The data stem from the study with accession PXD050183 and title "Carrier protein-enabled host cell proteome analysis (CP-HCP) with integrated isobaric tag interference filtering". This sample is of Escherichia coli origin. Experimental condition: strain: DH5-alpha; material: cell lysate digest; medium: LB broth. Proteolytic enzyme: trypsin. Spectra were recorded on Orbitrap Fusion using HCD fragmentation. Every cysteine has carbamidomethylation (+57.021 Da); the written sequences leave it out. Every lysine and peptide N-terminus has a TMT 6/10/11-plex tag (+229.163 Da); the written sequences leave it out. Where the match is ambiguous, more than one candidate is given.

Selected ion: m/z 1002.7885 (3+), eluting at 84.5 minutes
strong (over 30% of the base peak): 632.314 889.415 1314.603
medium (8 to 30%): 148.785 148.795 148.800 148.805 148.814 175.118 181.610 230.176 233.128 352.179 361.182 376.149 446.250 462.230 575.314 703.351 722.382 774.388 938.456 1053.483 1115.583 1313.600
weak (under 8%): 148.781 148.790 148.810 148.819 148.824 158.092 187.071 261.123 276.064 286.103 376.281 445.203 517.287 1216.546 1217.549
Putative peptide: TDADAADLITSDCDPYDSEFITGER
ID confidence: near certain
Mods: only the fixed ones
Monoisotopic mass: 3005.3287 Da
Error: +5.0 ppm
Explained intensity: 75%
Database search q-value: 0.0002
Protein match: Isocitrate lyase (aceA, P0A9G6)
Protein positions: 233-257
Species: Escherichia coli
Ions assigned: 158.092 (y1-NH3), 175.118 (y1), 187.071 (DA internal), 233.128 (PY-CO internal), 261.123 (PY internal), 276.064 (DC internal), 361.182 (y3), 376.149 (DPY internal), 445.203 (y4-NH3), 446.250 (b2), 462.230 (y4), 517.287 (b3), 575.314 (y5), 632.314 (b4), 703.351 (b5), 722.382 (y6), 774.388 (b6), 889.415 (b7), 938.456 (y8), 1053.483 (y9), 1115.583 (b9), 1216.546 (y10), 1217.549 (y10 13C), 1313.600 (y11), 1314.603 (y11 13C)